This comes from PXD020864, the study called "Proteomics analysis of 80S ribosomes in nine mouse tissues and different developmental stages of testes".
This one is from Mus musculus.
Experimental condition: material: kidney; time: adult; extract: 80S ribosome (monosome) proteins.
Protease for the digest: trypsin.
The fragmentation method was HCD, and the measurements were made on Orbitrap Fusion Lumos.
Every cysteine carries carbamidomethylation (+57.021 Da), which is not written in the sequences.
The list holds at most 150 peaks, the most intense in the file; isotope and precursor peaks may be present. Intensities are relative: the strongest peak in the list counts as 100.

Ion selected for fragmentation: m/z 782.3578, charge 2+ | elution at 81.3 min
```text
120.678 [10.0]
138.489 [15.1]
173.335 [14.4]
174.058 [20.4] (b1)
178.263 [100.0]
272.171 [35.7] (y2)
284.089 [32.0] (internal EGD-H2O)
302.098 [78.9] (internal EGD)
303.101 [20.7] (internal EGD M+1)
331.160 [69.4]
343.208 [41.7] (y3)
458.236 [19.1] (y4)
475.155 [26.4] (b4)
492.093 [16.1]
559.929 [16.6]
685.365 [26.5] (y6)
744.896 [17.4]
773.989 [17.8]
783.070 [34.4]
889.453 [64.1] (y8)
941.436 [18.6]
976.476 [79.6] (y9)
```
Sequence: (ac)-MEGDLSGFNIDAPR (confidence 99%)
Formula: C66H102N18O24S
Theoretical neutral mass: 1562.7035 Da
Explained intensity: 57%
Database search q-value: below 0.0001
Protein: Sideroflexin-2 (Sfxn2, Q925N2)
Residues: 1-14
Taxon: Mus musculus
Observed mass: 1562.701 Da